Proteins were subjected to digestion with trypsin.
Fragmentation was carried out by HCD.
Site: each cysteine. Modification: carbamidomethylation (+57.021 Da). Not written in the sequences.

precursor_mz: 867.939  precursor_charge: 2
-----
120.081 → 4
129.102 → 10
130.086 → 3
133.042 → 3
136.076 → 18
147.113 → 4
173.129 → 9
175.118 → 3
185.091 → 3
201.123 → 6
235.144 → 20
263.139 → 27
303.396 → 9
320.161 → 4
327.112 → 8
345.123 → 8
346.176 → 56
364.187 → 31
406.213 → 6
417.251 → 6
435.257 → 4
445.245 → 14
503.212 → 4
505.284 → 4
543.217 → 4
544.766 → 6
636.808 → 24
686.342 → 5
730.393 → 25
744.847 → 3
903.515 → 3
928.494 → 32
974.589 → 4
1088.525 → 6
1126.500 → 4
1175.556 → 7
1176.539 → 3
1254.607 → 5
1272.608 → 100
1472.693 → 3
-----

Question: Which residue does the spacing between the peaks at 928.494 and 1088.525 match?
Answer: The gap amounts to 160.031; the matching residue is cysteine (C) with carbamidomethylation at residue mass 160.031.

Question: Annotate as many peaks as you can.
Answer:
147.113: y1 +K
406.213: y3 +CV
505.284: y4 +V
730.393: y6 +PQ
928.494: y8 +PT
1088.525: y9 +C
544.766: y9++
1175.556: y10 +S
1272.608: y11 +P
636.808: y11++
686.342: y12++ +V
263.139: b2 +YV
364.187: b3 +T
129.102: y1-H2O
130.086: y1-NH3
1254.607: y11-H2O
346.176: b3-H2O
445.245: b4-H2O
235.144: a2
173.129: int(VT-CO)
185.091: int(PS)
201.123: int(VT)
327.112: int(PSC-H2O)
345.123: int(PSC)
133.042: imm C(cam)
136.076: imm Y

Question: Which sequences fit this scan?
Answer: YVTVPSCPTPQVCVK (probable)

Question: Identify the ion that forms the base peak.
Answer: The peak at m/z 1272.608 is assigned to y11, which represents the last 11 residues (PSCPTPQVCVK), charge 1+.

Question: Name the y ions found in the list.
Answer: y1, y3, y4, y6, y8, y9, y10, y11 and y12.